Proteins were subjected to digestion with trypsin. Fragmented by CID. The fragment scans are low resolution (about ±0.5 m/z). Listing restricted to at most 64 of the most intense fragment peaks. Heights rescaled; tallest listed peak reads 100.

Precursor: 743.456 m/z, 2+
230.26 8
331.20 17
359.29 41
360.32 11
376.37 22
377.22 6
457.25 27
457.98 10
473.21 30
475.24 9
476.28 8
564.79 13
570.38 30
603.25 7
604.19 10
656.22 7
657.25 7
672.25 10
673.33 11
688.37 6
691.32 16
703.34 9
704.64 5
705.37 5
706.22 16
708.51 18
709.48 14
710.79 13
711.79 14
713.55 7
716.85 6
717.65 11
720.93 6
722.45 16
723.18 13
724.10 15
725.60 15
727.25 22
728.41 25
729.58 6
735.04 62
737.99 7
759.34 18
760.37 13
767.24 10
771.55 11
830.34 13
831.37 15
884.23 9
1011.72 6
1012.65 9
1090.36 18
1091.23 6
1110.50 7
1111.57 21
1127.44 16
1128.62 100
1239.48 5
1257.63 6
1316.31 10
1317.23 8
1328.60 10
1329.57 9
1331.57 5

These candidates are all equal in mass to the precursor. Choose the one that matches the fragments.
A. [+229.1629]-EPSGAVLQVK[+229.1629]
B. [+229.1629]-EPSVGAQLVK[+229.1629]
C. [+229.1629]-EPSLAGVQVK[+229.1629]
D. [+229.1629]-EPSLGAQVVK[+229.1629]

C; [+229.1629]-EPSLAGVQVK[+229.1629]. Count the b and y ions that match: 9 for A, 8 for B, 12 for C and 10 for D.

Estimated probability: 98%
Fragment matches:
  359.29 b1
  457.25 y2-H2O
  376.37 y1
  727.25 b5
  759.34 y5
  331.20 a1
  1127.44 y9
  830.34 y6
  360.32 b1 iso1
  475.24 y2
  656.22 b4
  603.25 y3
  377.22 y1 iso1